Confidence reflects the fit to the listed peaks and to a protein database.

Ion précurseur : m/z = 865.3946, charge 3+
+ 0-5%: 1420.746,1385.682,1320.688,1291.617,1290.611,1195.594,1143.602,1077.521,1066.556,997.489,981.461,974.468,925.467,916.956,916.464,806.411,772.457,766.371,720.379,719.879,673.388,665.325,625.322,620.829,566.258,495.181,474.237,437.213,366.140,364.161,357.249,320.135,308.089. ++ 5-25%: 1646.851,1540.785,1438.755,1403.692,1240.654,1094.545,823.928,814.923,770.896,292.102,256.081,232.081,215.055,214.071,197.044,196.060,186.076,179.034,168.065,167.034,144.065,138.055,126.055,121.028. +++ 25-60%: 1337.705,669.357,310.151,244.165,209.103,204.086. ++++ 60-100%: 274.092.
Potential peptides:
1) AHTPPGNAEVTTNIPK and O-linked sugar of composition HexNAc1Hex1NeuAc2 (+947.323 Da), position not fixed by the fragments (90%)
Peaks accounted for: 274.092 is NeuAc-H2O, 310.151 is b3, 209.103 is b2, 669.357 is y13²⁺, 1337.705 is y13, 244.165 is y2, 204.086 is HexNAc, 292.102 is NeuAc, 186.076 is HexNAc-H2O, 823.928 is Y0²⁺, 1403.692 is b14, 1438.755 is y14, 138.055 is HexNAc fragment, 144.065 is HexNAc fragment, 1646.851 is Y0, 1240.654 is y12, 168.065 is HexNAc-2H2O, 925.467 is Y1²⁺, 366.140 is HexHexNAc, 620.829 is y12²⁺, 720.379 is y14²⁺ M+1, 719.879 is y14²⁺, 673.388 is y6, 1291.617 is b13 M+1, 1320.688 is y13-NH3, 1290.611 is b13, 1420.746 is y14-H2O, 974.468 is b10, 1385.682 is b14-H2O, 772.457 is y7, 1143.602 is y11, 566.258 is internal PPGNAE, 357.249 is y3, 437.213 is internal PPGNA

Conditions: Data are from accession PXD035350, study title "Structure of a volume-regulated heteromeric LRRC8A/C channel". Species in the dataset: Homo sapiens and Mus musculus. The digesting enzyme was trypsin. Mass spectrometer used: Orbitrap Exploris 480.